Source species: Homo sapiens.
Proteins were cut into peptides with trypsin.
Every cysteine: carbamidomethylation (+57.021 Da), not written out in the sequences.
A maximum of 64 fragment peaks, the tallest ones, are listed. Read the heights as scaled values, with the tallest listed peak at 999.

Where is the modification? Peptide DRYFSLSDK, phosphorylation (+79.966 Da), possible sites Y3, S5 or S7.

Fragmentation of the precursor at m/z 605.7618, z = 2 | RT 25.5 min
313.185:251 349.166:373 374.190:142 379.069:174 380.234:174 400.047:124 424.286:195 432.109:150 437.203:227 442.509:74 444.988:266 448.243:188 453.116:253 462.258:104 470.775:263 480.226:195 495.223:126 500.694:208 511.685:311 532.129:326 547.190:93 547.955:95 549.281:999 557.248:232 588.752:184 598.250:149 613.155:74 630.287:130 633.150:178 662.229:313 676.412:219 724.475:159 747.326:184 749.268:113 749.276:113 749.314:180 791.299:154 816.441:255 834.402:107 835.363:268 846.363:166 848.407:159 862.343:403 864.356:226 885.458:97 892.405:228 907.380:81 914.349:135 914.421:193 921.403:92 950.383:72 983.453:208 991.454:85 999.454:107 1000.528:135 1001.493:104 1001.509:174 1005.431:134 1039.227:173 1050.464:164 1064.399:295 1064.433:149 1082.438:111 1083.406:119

Compatible with y5 at 549.281 and b4 at 662.229: Y3. Not compatible: S5. y3 at 349.166, y5 at 549.281 and b6 at 862.343 will fit Y3 but will not fit S7. Site: Y3. Peptide: DRY(+79.97)FSLSDK.

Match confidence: secure, 98%
Assignments: 349.17: y3, 462.26: y4, 549.28: y5, 662.23: b4, 749.27: b5, 862.34: b6, 1064.40: b8